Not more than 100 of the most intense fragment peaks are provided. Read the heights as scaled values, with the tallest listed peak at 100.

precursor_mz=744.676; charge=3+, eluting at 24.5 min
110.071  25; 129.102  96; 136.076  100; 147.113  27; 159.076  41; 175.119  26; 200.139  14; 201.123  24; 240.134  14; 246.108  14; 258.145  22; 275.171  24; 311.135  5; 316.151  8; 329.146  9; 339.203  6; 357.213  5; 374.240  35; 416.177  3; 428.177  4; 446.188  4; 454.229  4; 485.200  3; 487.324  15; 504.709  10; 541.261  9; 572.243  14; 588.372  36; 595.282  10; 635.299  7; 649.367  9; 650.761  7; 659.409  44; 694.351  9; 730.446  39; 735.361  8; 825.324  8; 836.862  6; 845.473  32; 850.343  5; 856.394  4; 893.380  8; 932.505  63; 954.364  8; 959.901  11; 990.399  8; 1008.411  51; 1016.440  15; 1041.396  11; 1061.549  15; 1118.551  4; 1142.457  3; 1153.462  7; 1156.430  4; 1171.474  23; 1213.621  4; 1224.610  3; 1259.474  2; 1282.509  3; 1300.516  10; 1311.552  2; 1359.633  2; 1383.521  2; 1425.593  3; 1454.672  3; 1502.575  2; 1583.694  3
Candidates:
- TGSTSSKEDDYESDAATIVQK (prob. 0.99)
Calculated monoisotopic mass: 2231.0077 Da
Intensity explained: 72%
Bond coverage: 16 of 20
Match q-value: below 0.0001
Protein match: E3 ubiquitin-protein ligase UBR4 (UBR4, Q5T4S7)
Species: Homo sapiens
Order taken from the database: T1-G2, T4-K7
Annotation:
136.076 → imm. Y
129.102 → y1-H2O
932.505 → y9
1008.411 → b10
659.409 → y6
159.076 → b2
730.446 → y7
588.372 → y5
374.240 → y3
845.473 → y8
147.113 → y1
275.171 → y2
1171.474 → b11
258.145 → y2-NH3
1061.549 → y10
487.324 → y4
246.108 → b3
504.709 → b10 2+
1300.516 → b12
329.146 → b4-H2O
990.399 → b10-H2O
893.380 → b9
1153.462 → b11-H2O
650.761 → b12 2+
357.213 → y3-NH3
1224.610 → y11
416.177 → b5-H2O
1454.672 → y13
1282.509 → b12-H2O
1583.694 → y14
1502.575 → b14

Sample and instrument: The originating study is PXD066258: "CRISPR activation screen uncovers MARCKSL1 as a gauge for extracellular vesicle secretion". The specimen is from Homo sapiens. The protein sample was treated with trypsin for digestion. The fragments were produced by HCD.